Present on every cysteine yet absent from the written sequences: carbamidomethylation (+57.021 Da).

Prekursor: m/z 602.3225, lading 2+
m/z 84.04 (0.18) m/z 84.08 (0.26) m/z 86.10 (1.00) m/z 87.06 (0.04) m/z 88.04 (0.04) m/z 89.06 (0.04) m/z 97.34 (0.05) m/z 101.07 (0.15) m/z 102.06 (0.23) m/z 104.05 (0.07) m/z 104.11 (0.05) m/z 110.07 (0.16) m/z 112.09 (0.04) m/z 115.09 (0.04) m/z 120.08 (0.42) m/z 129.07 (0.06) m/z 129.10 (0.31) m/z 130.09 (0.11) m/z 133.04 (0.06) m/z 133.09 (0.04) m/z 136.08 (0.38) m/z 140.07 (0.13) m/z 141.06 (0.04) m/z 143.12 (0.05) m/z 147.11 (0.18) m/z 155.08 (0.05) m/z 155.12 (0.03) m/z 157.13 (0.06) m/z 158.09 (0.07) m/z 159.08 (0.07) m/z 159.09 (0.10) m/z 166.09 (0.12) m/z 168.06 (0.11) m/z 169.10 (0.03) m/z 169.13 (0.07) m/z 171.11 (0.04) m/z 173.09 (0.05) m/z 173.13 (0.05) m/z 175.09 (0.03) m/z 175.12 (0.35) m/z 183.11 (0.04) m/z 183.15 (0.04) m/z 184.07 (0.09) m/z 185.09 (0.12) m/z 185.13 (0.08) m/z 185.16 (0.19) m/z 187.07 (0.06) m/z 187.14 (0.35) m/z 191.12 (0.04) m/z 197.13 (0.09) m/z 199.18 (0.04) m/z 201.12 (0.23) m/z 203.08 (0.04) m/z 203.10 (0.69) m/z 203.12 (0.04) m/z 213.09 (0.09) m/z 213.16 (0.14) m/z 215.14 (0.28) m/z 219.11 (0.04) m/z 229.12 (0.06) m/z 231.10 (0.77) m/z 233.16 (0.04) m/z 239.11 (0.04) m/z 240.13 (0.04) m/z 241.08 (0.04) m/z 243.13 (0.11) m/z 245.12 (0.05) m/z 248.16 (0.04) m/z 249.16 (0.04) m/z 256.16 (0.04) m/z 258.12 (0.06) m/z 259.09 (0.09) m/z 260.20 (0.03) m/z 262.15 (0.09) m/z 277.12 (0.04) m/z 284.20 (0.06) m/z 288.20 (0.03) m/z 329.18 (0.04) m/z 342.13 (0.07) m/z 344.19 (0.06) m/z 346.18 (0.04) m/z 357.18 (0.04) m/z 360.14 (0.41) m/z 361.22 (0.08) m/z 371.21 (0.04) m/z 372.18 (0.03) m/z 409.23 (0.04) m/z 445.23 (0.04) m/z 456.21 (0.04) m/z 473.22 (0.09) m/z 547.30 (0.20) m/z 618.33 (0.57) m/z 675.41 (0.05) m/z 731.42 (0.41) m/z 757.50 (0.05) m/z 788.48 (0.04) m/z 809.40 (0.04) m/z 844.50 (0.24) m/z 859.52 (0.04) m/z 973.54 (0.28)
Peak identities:
y1 175.12
y2 262.15
y3 361.22
y4 547.30
y5 618.33
y6 731.42
y7 844.50
y8 973.54
b2 231.10
b3 360.14
b4 473.22
y1-NH3 158.09
y2-NH3 245.12
y3-NH3 344.19
b2-H2O 213.09
b3-H2O 342.13
a2 203.10
a4 445.23
internal IA-CO 157.13
internal IA 185.13
internal EL-CO 215.14
internal EE-H2O 241.08
internal EL 243.13
internal AW 258.12
internal EE 259.09
internal IAW 371.21
internal EEL 372.18
imm(E-H2O) 84.04
imm(L/I) 86.10
imm(E) 102.06
imm(R-NH3) 112.09
imm(W) 159.09
Putative IDs:
1) TEELIAWVSR, 0.99
Modified residues: none
Molecular formula: C54H86N14O17
Calculated mass: 1202.6295 Da
Error: +0.8 ppm
Backbone bonds with an ion: 8 of 9
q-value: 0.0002
Residues whose order the peaks leave open: T1-E2

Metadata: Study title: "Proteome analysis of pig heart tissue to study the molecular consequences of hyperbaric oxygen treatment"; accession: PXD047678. The material is from Sus scrofa domesticus. Sample conditions: material: heart tissue (left ventricle); treatment: control (normobaric ventilation); extract: Triton X-100 insoluble pellet (myofilaments). Protein cleavage by trypsin. MS/MS on Q Exactive, fragmentation by HCD.